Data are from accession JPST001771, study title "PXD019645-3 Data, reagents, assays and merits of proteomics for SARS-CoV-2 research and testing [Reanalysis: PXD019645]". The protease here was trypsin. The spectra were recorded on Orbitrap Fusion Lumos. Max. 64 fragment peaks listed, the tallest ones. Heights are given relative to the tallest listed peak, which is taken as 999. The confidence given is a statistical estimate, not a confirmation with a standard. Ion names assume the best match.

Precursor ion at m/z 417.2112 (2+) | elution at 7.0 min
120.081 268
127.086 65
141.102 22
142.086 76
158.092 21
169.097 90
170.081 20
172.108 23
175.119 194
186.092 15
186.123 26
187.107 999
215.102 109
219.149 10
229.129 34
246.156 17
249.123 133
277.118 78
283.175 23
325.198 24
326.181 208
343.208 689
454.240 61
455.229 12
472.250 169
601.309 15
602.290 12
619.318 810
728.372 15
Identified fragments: y(1) +R at 175.119; y(2) +A at 246.156; y(3) +P at 343.208; y(4) +E at 472.250; y(5) +F at 619.318; b(2) +DV at 215.102; y(1)-NH3 at 158.092; y(2)-NH3 at 229.129; y(3)-H2O at 325.198; y(3)-NH3 at 326.181; y(4)-H2O at 454.240; y(5)-H2O at 601.309; y(5)-NH3 at 602.290; a(2) at 187.107; PA-CO internal at 141.102; PA internal at 169.097; FE-CO internal at 249.123; FE internal at 277.118; immonium F at 120.081
ID: DVFEPAR
Conf.: 99%
PTMs: none; Calculated mass: 832.4079 Da; Precursor error: -0.1 ppm; Explained intensity: 93%; Measured neutral mass: 832.408 Da